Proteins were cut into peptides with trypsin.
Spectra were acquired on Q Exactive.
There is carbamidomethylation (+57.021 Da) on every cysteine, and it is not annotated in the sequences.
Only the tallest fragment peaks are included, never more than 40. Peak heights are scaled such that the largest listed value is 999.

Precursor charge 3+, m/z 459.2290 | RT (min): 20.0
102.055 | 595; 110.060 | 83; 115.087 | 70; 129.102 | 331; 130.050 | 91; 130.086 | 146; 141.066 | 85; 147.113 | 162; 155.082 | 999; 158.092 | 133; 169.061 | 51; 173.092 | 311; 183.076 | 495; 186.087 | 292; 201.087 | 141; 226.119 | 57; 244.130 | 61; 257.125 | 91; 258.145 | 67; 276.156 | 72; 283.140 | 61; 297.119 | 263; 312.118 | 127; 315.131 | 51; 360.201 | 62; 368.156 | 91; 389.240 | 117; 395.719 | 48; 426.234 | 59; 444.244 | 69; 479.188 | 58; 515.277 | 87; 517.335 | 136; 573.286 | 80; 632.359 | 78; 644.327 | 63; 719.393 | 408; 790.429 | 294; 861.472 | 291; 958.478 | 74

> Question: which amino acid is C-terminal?
K, that is, lysine.

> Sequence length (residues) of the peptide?
Residues: 13.

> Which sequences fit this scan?
EAEANAASDKLEK
Estimated probability: 0.99
Other contenders: nothing close

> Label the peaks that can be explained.
102.055: a1
129.102: y1-H2O
130.086: y1-NH3
147.113: y1
158.092: internal AN-CO
173.092: a2
183.076: b2-H2O
186.087: internal AN
201.087: b2
244.130: internal DK
257.125: internal ANA
258.145: y2-H2O
276.156: y2
297.119: internal EAN-H2O
312.118: b3-H2O
315.131: internal EAN
360.201: y6++
389.240: y3
395.719: y7++
444.244: internal SDKL
517.335: y4
632.359: y5
719.393: y6
790.429: y7
861.472: y8
958.478: y9-NH3

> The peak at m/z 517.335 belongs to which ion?
m/z 517.335 = y4; the last 4 residues (KLEK), charge 1+.